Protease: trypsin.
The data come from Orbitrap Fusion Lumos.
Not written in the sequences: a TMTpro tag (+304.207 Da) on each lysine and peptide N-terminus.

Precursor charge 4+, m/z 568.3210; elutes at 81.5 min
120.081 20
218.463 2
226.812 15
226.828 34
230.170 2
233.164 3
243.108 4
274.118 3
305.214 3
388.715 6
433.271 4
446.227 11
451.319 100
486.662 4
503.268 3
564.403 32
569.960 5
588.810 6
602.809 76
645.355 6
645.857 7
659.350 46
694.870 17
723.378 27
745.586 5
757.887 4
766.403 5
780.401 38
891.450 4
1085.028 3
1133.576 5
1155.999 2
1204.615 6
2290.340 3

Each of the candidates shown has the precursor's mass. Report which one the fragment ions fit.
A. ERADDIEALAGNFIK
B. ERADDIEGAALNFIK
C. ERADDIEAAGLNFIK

Pick A, ERADDIEALAGNFIK. Ion types: b and y; matched: 12 for A, 8 for B and 10 for C.

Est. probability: 0.99
Fragment assignments:
| m/z | ion |
|---|---|
| 451.319 | y1 |
| 602.809 | b8++ |
| 659.350 | b9++ |
| 780.401 | b12++ |
| 564.403 | y2 |
| 723.378 | b11++ |
| 120.081 | imm. F |
| 694.870 | b10++ |
| 446.227 | b5++ |
| 388.715 | b4++ |
| 1204.615 | b8 |
| 1133.576 | b7 |
| 891.450 | b5 |
| 243.108 | int(AGN) |
| 305.214 | tag ion |